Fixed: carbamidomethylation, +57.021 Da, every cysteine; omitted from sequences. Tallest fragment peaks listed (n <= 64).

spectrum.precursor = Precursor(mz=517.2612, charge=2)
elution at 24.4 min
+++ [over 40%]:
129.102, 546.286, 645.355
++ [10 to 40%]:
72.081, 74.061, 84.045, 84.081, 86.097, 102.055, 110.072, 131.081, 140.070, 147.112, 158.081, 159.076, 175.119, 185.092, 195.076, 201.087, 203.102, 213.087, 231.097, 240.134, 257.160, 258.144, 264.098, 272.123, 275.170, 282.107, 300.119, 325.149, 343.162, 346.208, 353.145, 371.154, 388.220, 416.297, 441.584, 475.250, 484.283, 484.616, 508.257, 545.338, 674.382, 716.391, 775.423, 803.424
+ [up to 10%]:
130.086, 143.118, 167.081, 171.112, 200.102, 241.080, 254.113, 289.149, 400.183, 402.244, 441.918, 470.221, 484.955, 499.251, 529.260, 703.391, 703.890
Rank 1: ETSAVAEAQK (99%)
Elemental formula: C42H72N12O18
Calculated mass: 1032.5088 Da
Precursor error: -0.9 ppm
Matched intensity: 64%
Bonds covered: 8 of 9
Source protein: N-alpha-acetyltransferase 35, NatC auxiliary subunit (Naa35, Q6PHQ8)
Position in protein: 254-263
Species: Mus musculus
Measured neutral mass: 1032.508 Da
Residues the ladder does not order: E1-T2
Peaks accounted for: 546.286: y5, 645.355: y6, 129.102: y1-H2O, 346.208: y3, 371.154: b4-H2O, 213.087: b2-H2O, 803.424: y8, 72.081: immonium V, 231.097: b2, 203.102: a2, 102.055: a1, 475.250: y4, 300.119: b3-H2O, 147.112: y1, 716.391: y7, 258.144: y2-NH3, 508.257: prec-H2O^2+, 84.045: immonium E-H2O, 84.081: immonium K-NH3, 275.170: y2, 201.087: AE internal, 257.160: y2-H2O, 74.061: immonium T, 159.076: SA internal, 131.081: SA-CO internal, 272.123: AEA internal, 200.102: AQ internal, 130.086: y1-NH3, 529.260: y5-NH3, 254.113: AEA-H2O internal, 400.183: AEAQ internal, 171.112: AV internal, 470.221: b5-H2O, 143.118: AV-CO internal

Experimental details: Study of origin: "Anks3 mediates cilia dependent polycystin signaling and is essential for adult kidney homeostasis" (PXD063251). Biological source: Mus musculus. Anti-Anks3 immunoprecipitation with Protein G magnetic beads; SDS-PAGE, 75 kDa band excised, in-gel reduction, alkylation and trypsin digestion; nanoACQUITY C18 nanoLC, Orbitrap HCD MS/MS, label-free quantitation, triplicate injections. Experimental condition: strain: Pkd1 flox/flox; Pax8rtTA; TetOCre; material: primary kidney cell culture; extract: anti-Anks3 immunoprecipitate, 75 kDa gel band. Digestion was done with trypsin. Measured on Q Exactive Plus.